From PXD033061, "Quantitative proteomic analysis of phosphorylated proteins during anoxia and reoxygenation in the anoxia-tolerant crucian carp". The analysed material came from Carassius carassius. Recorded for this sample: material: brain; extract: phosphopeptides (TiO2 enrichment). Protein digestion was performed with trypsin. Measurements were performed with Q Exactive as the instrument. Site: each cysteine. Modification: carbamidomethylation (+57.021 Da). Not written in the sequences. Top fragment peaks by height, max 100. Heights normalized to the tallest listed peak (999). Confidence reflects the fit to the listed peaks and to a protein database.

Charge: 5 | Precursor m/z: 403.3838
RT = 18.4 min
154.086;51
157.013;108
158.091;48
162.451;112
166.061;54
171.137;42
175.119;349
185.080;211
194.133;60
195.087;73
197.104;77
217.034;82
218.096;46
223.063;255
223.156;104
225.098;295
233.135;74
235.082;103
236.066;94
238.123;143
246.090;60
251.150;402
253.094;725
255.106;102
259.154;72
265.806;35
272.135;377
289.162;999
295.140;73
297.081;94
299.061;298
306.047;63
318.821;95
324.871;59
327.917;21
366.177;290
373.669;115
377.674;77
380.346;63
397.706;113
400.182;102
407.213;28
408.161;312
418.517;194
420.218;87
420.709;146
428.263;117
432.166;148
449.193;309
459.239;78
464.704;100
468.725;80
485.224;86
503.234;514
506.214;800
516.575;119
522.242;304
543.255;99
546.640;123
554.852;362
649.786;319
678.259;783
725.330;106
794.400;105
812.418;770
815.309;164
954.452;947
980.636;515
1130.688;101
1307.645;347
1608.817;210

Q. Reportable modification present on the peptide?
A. Nope.

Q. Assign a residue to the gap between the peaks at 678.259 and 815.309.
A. A residue mass of 137.059, that of histidine (H), matches the observed gap of 137.050.

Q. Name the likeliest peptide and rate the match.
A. DHIHISHNMLHGDGCNR - almost certain, 99%

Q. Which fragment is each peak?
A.
y1	175.119
y2	289.162
y3	449.193
y3²⁺	225.098
y4	506.214
y6	678.259
y7	815.309
y7²⁺	408.161
y8²⁺	464.704
b2	253.094
b3	366.177
b4	503.234
b7²⁺	420.709
b8	954.452
b8³⁺	318.821
b9²⁺	543.255
b14³⁺	522.242
y1-NH3	158.091
y2-NH3	272.135
y3-NH3	432.166
b2-H2O	235.082
b4-H2O	485.224
b8-H2O²⁺	468.725
int. HG	195.087
int. NM-CO	218.096
int. HI-CO	223.156
int. NM	246.090
int. HI	251.150

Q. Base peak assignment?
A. m/z: 289.162 | Ion: y2 | Description: the last 2 residues (NR), charge 1+

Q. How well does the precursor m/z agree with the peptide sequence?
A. A theoretical m/z of 403.3843 puts the error at -1.4 ppm.

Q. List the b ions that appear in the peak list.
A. b2, b3, b4, b7, b8, b9 and b14.

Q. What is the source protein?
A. Carnitine O-palmitoyltransferase 2, mitochondrial (LOC113107223, A0A6P6PZD6, Carassius auratus), residues 350 to 366 (shared; other genes: 1).